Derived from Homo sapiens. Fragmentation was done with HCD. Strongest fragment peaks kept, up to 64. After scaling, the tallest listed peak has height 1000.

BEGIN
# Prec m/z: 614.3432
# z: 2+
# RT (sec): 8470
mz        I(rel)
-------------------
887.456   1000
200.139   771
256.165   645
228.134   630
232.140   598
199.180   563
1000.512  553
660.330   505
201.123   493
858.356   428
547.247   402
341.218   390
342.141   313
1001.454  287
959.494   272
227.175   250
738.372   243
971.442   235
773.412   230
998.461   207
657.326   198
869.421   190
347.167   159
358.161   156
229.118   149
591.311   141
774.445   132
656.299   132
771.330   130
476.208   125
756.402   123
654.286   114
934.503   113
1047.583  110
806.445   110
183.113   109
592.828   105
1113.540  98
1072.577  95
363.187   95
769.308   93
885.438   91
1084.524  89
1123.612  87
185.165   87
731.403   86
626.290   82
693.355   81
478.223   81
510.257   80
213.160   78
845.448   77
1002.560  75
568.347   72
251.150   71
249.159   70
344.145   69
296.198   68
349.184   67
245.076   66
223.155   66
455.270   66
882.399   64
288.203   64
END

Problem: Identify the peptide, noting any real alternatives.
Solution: NLINLLAEN[Deamidated]GR (confidence 99%)

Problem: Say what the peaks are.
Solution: y_2 at 232.140; y_3 at 347.167; y_4 at 476.208; y_5 at 547.247; y_6 at 660.330; y_7 at 773.412; y_8 at 887.456; b_2 at 228.134; b_3 at 341.218; b_5 at 568.347; a_2 at 200.139